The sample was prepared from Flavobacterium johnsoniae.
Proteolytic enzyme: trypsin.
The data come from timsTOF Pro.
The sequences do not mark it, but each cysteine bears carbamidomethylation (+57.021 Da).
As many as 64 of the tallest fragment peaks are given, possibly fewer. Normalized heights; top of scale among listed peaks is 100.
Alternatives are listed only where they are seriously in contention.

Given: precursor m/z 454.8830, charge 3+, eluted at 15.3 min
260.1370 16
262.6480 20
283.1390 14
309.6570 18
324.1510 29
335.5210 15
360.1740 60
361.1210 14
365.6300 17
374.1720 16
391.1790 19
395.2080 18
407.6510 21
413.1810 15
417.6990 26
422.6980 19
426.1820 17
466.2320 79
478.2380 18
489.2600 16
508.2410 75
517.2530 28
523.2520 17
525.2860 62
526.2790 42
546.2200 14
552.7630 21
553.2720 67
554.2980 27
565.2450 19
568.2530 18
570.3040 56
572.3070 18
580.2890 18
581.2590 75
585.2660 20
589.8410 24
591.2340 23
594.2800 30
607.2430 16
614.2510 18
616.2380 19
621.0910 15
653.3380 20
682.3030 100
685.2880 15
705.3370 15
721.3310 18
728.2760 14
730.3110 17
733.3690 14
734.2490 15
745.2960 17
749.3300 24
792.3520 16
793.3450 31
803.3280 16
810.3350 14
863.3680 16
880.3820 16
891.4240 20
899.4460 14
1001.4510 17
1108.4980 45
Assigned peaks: 466.2320 = y4, 581.2590 = y5, 682.3030 = y6, 553.2720 = b6, 792.3520 = y7-H2O, 793.3450 = y7-NH3, 891.4240 = y8-H2O, 594.2800 = y11-NH3^2, 880.3820 = b9-NH3
Leading candidate: GTTHGVQTDFDGK - 90%
Formula: C57H87N17O22 | Theoretical neutral mass: 1361.6212 Da | Precursor mass error: +4.4 ppm | Cleavages seen: 4 of 12